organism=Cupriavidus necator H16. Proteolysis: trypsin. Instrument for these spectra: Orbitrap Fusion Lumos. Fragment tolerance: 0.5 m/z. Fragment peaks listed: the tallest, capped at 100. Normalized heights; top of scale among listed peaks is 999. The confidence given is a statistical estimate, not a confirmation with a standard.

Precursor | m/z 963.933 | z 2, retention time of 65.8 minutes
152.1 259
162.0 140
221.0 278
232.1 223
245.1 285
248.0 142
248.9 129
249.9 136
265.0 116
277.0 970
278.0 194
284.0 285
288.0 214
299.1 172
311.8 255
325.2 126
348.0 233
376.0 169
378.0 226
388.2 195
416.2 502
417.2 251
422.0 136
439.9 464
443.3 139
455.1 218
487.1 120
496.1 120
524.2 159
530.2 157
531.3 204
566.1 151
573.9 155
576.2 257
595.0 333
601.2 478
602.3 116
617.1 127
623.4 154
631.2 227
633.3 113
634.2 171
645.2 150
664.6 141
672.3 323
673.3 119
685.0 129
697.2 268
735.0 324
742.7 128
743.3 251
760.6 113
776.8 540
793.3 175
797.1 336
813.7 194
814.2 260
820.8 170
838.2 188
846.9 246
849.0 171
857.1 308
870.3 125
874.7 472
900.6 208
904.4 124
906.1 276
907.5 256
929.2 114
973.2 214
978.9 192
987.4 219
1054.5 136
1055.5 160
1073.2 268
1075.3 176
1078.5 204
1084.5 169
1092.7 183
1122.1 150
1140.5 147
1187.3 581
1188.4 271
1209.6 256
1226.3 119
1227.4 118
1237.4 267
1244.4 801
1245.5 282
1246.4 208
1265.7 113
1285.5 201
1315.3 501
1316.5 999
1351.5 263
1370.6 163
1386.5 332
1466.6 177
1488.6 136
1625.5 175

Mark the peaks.
y2 +GR at 232.1, y4 +PS at 416.2, y5 +N at 530.2, y6 +A at 601.2, y7 +A at 672.3, y8 +A at 743.3, y9 +A at 814.2, y10 +D at 929.2, y12 +SG at 1073.2, y14 +GG at 1187.3, y15 +G at 1244.4, y16 +A at 1315.3, y17 +A at 1386.5, b2 +EF at 277.0, b3 +Y at 439.9, b8 at 797.1, b3-H2O at 422.0, b14-H2O at 1237.4, y6 iso1 at 602.3, y7 iso1 at 673.3, y14 iso1 at 1188.4, y15 iso1 at 1245.5

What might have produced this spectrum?
EFYTAAGGGSGDAAAANPSGR
Reliability: firm, 99%

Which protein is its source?
Lipopolysaccharide export system protein LptA (lptA, Q0KEN2), residues 161 to 181.

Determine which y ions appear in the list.
y2, y4, y5, y6, y7, y8, y9, y10, y12, y14, y15, y16 and y17.

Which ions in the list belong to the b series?
b2, b3 and b8.

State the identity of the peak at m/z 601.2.
The peak at m/z 601.2 belongs to y6, i.e. the last 6 residues (ANPSGR), charge 1+.